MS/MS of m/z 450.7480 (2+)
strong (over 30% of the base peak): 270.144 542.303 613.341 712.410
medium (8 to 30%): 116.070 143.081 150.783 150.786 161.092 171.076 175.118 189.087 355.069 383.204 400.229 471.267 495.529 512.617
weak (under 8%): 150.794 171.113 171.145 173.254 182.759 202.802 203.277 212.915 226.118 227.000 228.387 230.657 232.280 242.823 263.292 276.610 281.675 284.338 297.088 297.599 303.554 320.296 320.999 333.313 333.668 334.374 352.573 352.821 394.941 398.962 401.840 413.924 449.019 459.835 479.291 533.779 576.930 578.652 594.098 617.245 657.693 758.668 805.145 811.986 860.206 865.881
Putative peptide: STVAAAPQR (confidence 0.99)
PTMs: none
Theoretical neutral mass: 899.4825 Da
Error: -1.1 ppm
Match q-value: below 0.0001
Stretches of unproven order: S1-T2, P7-Q8
What each peak is: 175.118 = y(1); 400.229 = y(3); 471.267 = y(4); 542.303 = y(5); 613.341 = y(6); 712.410 = y(7); 189.087 = b(2); 383.204 = y(3)-NH3; 171.076 = b(2)-H2O; 270.144 = b(3)-H2O; 161.092 = a(2); 143.081 = internal AA; 171.113 = internal VA; 226.118 = internal PQ

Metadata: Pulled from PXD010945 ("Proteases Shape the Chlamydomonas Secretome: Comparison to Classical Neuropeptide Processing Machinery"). Source species: Chlamydomonas reinhardtii. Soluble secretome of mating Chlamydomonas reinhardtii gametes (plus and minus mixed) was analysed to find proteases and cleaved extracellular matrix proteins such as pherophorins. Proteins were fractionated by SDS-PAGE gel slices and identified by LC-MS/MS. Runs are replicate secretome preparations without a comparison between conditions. Recorded for this sample: material: soluble secretome of mating gametes; extract: SDS-PAGE gel slice, tryptic digest. Proteins were proteolysed with trypsin. What were the spectra measured on? Orbitrap Fusion.